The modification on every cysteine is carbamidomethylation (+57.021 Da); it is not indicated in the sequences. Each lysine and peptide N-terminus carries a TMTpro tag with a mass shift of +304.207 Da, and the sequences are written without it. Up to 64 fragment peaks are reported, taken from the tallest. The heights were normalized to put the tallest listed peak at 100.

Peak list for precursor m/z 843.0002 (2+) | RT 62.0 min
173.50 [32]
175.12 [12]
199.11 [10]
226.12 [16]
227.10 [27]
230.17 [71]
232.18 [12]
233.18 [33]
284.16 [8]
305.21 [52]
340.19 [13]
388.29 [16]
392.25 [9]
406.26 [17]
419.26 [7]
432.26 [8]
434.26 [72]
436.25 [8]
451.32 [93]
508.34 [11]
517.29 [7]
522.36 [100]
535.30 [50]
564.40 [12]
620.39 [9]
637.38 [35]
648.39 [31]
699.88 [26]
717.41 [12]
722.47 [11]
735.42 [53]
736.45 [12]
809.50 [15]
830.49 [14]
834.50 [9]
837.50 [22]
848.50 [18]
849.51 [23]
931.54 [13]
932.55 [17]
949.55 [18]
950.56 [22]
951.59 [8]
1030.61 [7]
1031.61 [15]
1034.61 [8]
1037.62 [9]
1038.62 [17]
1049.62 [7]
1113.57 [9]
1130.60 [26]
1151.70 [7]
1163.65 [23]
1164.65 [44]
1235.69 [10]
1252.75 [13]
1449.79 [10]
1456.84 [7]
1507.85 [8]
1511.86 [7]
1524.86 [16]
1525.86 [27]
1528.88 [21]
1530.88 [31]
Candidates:
1. ETLSLTVDAK 0.99
Modified residues: only the fixed ones | Elemental formula: C62[13C]14H131N13[15N]4O24 | Calculated monoisotopic mass: 1683.9904 Da | Precursor mass error: -2.7 ppm | Intensity explained: 49% | Cleavages seen: 9 of 9 | Order taken from the database: none
Fragment assignments: y(1) 451.32 | y(2) 522.36 | y(3) 637.38 | y(4) 736.45 | y(5) 837.50 | y(5)^2+ 419.26 | y(7) 1037.62 | b(1) 434.26 | b(2) 535.30 | b(3) 648.39 | b(4) 735.42 | b(5) 848.50 | b(6) 949.55 | b(8) 1163.65 | b(2)-18 517.29 | b(4)-18 717.41 | b(5)-18 830.49 | b(6)-18 931.54 | b(7)-18 1030.61 | a(1) 406.26 | a(3) 620.39 | intact tag 305.21

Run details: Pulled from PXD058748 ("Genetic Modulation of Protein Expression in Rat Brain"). organism=Rattus norvegicus. Sample details: material: whole brain. The proteins were cleaved with trypsin. For these measurements the instrument was Orbitrap Fusion and fragmentation was done by HCD.